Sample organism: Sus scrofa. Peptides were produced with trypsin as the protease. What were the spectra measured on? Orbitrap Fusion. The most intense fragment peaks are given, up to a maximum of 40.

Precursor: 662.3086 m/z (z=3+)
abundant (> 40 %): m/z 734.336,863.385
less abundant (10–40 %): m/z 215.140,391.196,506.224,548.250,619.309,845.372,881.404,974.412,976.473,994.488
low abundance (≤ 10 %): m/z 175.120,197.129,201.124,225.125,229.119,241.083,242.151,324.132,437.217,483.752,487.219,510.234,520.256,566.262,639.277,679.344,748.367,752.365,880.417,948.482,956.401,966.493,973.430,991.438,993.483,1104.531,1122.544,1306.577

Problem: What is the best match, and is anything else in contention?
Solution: ELEGHISDLQEDLDSER, probability 0.99

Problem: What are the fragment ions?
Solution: 175.12 is y1 | 391.20 is y3 | 506.22 is y4 | 619.31 is y5 | 734.34 is y6 | 863.39 is y7 | 991.44 is y8 | 1104.53 is y9 | 1306.58 is y11 | 566.26 is b5 | 679.34 is b6 | 881.40 is b8 | 994.49 is b9 | 1122.54 is b10 | 845.37 is y7-H2O | 973.43 is y8-H2O | 974.41 is y8-NH3 | 487.22 is y8-H2O++ | 225.13 is b2-H2O | 548.25 is b5-H2O | 748.37 is b7-H2O | 976.47 is b9-H2O | 215.14 is a2 | 966.49 is a9 | 201.12 is internal IS | 229.12 is internal DL | 242.15 is internal LQ | 324.13 is internal EGH | 437.22 is internal LEGH